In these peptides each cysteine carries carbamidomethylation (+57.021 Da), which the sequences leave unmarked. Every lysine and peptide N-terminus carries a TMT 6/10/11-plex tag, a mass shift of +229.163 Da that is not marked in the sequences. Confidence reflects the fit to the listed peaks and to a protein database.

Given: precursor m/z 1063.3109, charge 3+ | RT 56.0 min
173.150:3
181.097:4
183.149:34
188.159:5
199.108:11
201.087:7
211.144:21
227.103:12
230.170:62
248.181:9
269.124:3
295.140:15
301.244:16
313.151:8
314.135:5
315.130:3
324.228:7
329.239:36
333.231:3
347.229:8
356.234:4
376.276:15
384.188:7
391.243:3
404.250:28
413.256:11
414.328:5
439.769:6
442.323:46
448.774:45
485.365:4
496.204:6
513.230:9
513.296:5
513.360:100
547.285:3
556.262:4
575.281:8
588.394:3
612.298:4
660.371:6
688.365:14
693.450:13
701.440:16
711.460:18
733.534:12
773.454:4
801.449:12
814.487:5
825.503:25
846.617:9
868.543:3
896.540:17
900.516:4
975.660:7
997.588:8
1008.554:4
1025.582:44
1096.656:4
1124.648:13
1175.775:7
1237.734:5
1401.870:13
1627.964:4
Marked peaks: 376.28 -> y1, 733.53 -> y2, 846.62 -> y3, 975.66 -> y4, 1175.78 -> y6, 588.39 -> y6++, 1401.87 -> y8, 701.44 -> y8++, 1627.96 -> y10, 814.49 -> y10++, 329.24 -> b1, 442.32 -> b2, 513.36 -> b3, 711.46 -> b5, 825.50 -> b6, 896.54 -> b7, 1025.58 -> b8, 1124.65 -> b9, 1237.73 -> b10, 693.45 -> b5-H2O, 1008.55 -> b8-NH3, 301.24 -> a1, 414.33 -> a2, 485.37 -> a3, 868.54 -> a7, 997.59 -> a8, 1096.66 -> a9, 181.10 -> int PT-H2O, 183.15 -> int LP-CO, 199.11 -> int PT, 201.09 -> int AE, 211.14 -> int LP, 227.10 -> int PE, 295.14 -> int PTN-H2O, 313.15 -> int PTN, 314.14 -> int PES, 315.13 -> int NAE, 324.23 -> int LPI, 384.19 -> int APTN, 513.23 -> int PTNAE, 556.26 -> int PESLE, 612.30 -> int PTNAEV, 230.17 -> tag ion
Candidate sequences:
1) VIAPTNAEVLPILPEPESLELKK - 0.99
PTMs: only the fixed ones; Monoisotopic mass: 3186.9088 Da; Precursor mass error: +0.7 ppm; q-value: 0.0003; Source protein: MAP kinase-activating death domain protein (Madd, O08873); Location: 403-425; Species: Rattus norvegicus; Observed mass: 3186.911 Da; Stretches of unproven order: P4-T5, P11-L13, P14-E15, P16-E17, S18-L19

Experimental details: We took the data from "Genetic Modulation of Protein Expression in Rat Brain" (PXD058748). Organism of origin: Rattus norvegicus. Experimental condition: material: whole brain. The digesting enzyme was trypsin. Recorded with HCD fragmentation (instrument: Orbitrap Fusion).